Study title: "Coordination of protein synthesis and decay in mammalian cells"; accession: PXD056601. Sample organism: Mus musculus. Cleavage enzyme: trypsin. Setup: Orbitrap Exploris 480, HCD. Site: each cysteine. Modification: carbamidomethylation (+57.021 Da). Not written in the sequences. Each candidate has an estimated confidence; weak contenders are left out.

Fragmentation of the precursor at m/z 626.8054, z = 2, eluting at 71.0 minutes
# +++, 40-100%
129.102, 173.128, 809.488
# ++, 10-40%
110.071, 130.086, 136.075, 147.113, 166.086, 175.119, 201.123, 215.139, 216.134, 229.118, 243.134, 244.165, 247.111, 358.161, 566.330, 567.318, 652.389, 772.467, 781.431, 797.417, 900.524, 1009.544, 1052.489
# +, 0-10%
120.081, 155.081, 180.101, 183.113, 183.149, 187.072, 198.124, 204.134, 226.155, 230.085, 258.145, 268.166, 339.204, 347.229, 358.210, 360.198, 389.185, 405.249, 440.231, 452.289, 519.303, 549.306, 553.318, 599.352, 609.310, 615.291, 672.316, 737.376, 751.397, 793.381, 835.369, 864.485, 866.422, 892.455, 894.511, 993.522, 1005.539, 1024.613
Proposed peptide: SLGEENFETVK
Match probability: 99%
Modifications: none
Elemental formula: C54H85N13O21
Calculated monoisotopic mass: 1251.5983 Da
Intensity explained: 33%
Backbone bonds with an ion: 6 of 10
Order not fixed by the main ion series: S1-L2, N6-E8, T9-V10
Fragment matches: 147.11 is y1; 347.23 is y3; 737.38 is y6; 866.42 is y7; 1052.49 is y9; 201.12 is b2; 258.15 is b3; 129.10 is y1-18; 130.09 is y1-17; 183.11 is b2-18; 173.13 is a2; 120.08 is immonium F
Looks chimeric with: LEDLEVIQHR/2 at m/z 626.34, with 175.12 is y1; 243.13 is b2; 358.16 is b3; 553.32 is y4; 652.39 is y5; 781.43 is y6; 894.51 is y7; 1009.54 is y8